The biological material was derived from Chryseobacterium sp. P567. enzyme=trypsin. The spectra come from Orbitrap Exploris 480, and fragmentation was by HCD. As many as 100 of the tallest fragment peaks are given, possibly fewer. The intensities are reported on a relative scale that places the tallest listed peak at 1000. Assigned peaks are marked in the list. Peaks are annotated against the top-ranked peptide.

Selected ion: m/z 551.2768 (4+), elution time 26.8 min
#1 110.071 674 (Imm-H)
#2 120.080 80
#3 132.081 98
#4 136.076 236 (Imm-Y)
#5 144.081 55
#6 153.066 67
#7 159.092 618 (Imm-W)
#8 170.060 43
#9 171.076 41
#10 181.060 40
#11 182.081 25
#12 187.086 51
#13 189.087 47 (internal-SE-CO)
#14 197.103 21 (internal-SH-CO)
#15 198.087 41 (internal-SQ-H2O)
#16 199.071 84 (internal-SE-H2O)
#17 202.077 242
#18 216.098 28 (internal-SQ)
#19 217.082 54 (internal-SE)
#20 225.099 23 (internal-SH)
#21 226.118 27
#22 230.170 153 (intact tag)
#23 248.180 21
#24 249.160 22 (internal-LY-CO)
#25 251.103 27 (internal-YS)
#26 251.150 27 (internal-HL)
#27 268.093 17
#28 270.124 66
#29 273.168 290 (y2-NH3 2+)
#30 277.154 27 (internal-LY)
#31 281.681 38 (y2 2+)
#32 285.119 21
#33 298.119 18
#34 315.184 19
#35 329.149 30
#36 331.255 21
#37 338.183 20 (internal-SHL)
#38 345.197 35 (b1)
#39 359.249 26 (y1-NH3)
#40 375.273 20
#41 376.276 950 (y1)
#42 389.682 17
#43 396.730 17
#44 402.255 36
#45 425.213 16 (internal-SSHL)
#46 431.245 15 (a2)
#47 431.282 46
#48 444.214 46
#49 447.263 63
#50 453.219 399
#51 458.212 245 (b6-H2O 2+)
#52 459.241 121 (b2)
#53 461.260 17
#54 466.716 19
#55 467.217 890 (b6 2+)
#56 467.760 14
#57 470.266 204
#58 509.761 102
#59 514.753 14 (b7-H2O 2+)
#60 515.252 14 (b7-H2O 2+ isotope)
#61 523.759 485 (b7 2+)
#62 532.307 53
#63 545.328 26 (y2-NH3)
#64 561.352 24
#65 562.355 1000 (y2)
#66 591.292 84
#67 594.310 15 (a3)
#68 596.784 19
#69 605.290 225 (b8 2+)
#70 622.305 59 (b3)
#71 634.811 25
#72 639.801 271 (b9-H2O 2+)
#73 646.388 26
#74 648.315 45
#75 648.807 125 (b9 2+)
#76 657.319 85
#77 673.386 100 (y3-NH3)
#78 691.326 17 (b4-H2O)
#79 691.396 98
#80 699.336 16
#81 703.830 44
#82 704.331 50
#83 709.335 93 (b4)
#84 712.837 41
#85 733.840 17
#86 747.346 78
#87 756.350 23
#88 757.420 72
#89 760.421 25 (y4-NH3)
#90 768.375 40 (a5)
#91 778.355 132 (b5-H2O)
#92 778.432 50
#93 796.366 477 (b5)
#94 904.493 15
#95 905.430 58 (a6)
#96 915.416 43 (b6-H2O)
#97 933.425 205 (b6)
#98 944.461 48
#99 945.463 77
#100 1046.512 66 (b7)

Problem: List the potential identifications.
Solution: [+229.1629]-DNYSSHLYSESQWK[+229.1629], probability 99%

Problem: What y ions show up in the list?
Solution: y1 and y2.

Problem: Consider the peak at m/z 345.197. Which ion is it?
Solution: That's b1 at m/z 345.197, in other words the first residue (D), charge 1+.

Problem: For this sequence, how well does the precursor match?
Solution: The deviation from the calculated m/z of 551.2771 is -0.6 ppm.

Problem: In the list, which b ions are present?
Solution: b1, b2, b3, b4, b5, b6, b7, b8 and b9.